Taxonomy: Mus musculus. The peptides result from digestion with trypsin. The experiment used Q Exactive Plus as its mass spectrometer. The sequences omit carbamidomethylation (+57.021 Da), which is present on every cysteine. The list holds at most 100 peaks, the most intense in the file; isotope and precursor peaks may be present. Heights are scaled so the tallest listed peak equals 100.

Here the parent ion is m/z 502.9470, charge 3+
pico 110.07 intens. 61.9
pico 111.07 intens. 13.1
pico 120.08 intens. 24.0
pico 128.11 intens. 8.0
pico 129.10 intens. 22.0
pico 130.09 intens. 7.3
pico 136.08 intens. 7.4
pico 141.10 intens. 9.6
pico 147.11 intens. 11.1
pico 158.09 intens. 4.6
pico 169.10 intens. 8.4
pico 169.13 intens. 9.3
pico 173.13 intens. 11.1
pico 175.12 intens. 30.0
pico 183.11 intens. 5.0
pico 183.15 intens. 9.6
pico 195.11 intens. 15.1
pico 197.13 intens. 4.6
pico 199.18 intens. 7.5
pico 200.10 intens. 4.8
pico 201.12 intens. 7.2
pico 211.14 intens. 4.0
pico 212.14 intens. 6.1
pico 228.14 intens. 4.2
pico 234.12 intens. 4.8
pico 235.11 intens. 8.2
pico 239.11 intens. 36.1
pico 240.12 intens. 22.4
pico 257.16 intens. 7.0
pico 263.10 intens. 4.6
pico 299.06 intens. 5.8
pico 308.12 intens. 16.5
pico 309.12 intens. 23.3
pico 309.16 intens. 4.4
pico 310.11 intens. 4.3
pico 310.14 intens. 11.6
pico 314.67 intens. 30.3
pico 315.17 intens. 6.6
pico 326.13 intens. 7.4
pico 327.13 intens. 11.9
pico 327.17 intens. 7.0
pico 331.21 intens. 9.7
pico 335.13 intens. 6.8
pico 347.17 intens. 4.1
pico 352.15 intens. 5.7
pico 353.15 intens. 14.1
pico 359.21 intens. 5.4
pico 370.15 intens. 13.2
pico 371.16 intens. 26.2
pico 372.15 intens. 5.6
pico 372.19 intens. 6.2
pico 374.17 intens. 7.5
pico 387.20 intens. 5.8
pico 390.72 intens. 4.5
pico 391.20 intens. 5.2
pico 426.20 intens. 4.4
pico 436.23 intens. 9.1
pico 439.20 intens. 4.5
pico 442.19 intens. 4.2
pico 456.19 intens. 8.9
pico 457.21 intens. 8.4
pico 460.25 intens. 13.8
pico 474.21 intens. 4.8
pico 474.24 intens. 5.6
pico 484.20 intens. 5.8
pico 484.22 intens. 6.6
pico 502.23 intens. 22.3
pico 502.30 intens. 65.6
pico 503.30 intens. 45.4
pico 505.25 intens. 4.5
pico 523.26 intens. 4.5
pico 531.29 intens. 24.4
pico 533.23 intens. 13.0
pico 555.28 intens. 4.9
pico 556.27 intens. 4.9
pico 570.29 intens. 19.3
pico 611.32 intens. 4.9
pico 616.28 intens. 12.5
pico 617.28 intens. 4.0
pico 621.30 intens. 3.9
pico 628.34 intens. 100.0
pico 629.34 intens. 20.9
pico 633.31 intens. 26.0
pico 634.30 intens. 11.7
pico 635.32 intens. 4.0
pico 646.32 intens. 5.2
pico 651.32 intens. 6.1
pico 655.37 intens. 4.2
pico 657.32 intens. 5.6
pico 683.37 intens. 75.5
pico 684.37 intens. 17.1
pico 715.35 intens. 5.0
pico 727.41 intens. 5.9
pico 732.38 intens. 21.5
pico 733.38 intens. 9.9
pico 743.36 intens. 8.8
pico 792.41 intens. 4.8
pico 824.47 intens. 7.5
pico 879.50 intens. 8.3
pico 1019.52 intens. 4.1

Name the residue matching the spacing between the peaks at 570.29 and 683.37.
The interval measures 113.08 and matches leucine or isoleucine (L/I), residue mass 113.08.

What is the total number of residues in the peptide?
15 residues.

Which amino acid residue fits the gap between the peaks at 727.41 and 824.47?
The gap comes to 97.06. The residue that fits is proline (P), residue mass 97.05.

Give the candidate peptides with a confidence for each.
KPAASDLPVPAEGVR, 99%

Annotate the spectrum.
628.34 -> y6, 683.37 -> b7, 314.67 -> y6^2+, 175.12 -> y1, 531.29 -> y5, 629.34 -> y6 13C, 570.29 -> b6, 684.37 -> b7 13C, 460.25 -> y4, 331.21 -> y3, 879.50 -> b9, 824.47 -> y8, 257.16 -> y2-NH3, 327.17 -> internal PAAS, 315.17 -> y6^2+ 13C, 727.41 -> y7, 555.28 -> internal PAASDL, 611.32 -> y6-NH3, 158.09 -> y1-NH3, 390.72 -> b8^2+, 655.37 -> a7, 442.19 -> internal PAASD, 228.14 -> b5^2+

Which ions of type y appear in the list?
y1, y3, y4, y5, y6, y7 and y8.